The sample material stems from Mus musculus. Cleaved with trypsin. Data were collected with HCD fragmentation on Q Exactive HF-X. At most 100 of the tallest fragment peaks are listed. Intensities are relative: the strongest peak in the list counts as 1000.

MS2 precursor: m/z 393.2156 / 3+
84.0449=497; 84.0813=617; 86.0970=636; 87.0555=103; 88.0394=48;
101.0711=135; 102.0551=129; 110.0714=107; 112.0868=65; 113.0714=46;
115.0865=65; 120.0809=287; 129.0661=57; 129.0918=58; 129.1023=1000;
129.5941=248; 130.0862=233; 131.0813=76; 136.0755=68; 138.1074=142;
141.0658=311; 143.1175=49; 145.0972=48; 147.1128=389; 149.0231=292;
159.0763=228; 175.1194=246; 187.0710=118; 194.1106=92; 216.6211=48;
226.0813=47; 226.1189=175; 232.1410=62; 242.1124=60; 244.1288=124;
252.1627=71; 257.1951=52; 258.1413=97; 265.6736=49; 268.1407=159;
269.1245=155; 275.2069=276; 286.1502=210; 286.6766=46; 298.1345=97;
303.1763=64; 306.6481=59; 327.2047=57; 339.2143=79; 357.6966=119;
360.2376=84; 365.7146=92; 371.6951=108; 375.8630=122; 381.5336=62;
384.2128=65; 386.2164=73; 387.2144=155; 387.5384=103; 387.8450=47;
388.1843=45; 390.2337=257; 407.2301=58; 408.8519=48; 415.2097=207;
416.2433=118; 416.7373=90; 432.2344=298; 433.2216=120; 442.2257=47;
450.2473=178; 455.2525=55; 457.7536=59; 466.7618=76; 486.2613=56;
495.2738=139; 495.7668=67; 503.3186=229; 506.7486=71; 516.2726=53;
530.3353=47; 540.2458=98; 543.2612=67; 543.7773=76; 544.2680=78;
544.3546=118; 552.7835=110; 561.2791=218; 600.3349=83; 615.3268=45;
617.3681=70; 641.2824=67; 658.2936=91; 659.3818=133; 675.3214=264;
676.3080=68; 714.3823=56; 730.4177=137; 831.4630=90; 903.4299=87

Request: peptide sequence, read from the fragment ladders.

Given a precursor m/z of 393.2156 and a charge of 3+, the neutral mass equals 1176.625 Da.

y fragments, read from the C-terminus, starting with one water and one proton (19.018):
y1 147.1128: +128.0950 = K
y2 275.2069: +128.0941 = K
y3 390.2337: +115.0268 = D
y4 503.3186: +113.0849 = L/I
y5 617.3681: +114.0495 = N
Intact peptide (MH+) less the final y ion: 560.26 = a gap that this step does not resolve

b series from the N-terminal end, starting value H+ (1.007):
b2 286.1502: +285.1429 = tentatively E + R, or V + W, order unknown
b3 433.2216: +147.0714 = F
b4 561.2791: +128.0575 = Q
b5 675.3214: +114.0423 = N
b7 903.4299: +228.1085 = tentatively D + L/I, or E + V, or M + P, order unknown
Remaining mass between the last b ion and MH+ - H2O: 256.19 = possibly K + K

Sequence with mass gaps: [285.1429 Da]FQNLDKK. Leu and Ile weigh the same, so both are written L.

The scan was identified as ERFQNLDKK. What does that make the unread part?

The gap of 285.1429 is ER, calculated 285.144.
Calculated mass 1176.625 Da; observed 1176.625 Da.

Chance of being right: 0.99
Explained peaks:
mz,ion
147.1128,y1 +K
275.2069,y2 +K
138.1074,y2(2+)
390.2337,y3 +D
503.3186,y4 +L
252.1627,y4(2+)
617.3681,y5 +N
286.1502,b2 +ER
433.2216,b3 +F
561.2791,b4 +Q
675.3214,b5 +N
903.4299,b7 +LD
516.2726,b8(2+) +K
129.1023,y1-H2O
130.0862,y1-NH3
257.1951,y2-H2O
129.5941,y2-NH3(2+)
600.3349,y5-NH3
268.1407,b2-H2O
269.1245,b2-NH3
415.2097,b3-H2O
543.2612,b4-H2O
658.2936,b5-NH3
102.0551,a1
387.2144,prec-H2O(3+)
387.5384,prec-NH3(3+)
432.2344,int(RFQ)
84.0449,E-H2O immonium
84.0813,K-NH3 immonium
86.0970,L/I immonium
87.0555,N immonium
88.0394,D immonium
101.0711,Q immonium
112.0868,R-NH3 immonium
120.0809,F immonium